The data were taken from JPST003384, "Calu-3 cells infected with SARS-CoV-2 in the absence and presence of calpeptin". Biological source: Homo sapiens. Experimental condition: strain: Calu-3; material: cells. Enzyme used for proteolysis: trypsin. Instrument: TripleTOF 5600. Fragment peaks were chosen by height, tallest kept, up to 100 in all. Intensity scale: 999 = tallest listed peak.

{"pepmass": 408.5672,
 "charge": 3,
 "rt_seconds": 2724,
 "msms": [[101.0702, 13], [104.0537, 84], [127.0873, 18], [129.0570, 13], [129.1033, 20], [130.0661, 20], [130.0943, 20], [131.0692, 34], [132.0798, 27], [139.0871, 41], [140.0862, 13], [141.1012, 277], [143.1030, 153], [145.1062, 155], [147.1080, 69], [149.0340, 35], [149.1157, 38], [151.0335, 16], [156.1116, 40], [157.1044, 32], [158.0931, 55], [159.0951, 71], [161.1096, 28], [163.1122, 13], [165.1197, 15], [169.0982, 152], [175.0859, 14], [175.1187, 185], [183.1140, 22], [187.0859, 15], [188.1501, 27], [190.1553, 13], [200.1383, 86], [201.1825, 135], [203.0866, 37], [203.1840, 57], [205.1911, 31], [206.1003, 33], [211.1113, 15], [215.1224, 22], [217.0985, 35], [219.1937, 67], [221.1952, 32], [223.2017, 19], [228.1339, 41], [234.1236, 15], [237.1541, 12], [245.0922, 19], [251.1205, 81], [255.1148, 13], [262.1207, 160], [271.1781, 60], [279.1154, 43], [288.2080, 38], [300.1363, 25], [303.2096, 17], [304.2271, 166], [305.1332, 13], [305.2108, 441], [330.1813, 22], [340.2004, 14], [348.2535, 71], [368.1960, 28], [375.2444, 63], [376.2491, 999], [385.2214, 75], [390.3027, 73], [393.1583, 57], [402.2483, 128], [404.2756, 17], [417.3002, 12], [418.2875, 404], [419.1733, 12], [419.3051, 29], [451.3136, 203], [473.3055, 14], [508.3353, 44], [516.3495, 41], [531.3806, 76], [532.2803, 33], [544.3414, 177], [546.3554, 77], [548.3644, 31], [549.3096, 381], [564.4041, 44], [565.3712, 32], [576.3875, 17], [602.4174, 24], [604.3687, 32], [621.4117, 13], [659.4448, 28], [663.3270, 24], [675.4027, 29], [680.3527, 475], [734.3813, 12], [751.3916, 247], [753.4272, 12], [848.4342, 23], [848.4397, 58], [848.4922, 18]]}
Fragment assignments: 104.05 (imm. M), 141.10 (internal-PA-CO), 158.09 (y1-NH3), 169.10 (internal-PA), 175.12 (y1), 200.14 (internal-NI-CO), 203.09 (internal-AM), 228.13 (internal-NI), 234.12 (internal-FN-CO), 251.12 (internal-MF-CO), 262.12 (internal-FN), 271.18 (y2-NH3), 279.12 (internal-MF), 288.21 (y2), 300.14 (internal-PAM), 305.21 (cleaved tag), 348.25 (a1), 376.25 (b1), 385.22 (y3-NH3), 393.16 (internal-MFN), 402.25 (y3), 473.31 (b2), 516.35 (a3), 532.28 (y4-NH3), 544.34 (b3), 549.31 (y4), 663.33 (y5-NH3), 680.35 (y5), 751.39 (y6), 848.44 (y7)
Peptide call: [iTRAQ8plex]-APAMFNIR (confidence 99%)
Modified residues: an iTRAQ 8-plex tag on the N-terminus | Chemical formula: C48[13C]7H90N15[15N]O13S | Precursor error: -0.1 ppm | Bond coverage: 7 of 7 | Source protein: Small ribosomal subunit protein eS1 (RPS3A, P61247) | Organism: Homo sapiens | Order taken from the database: none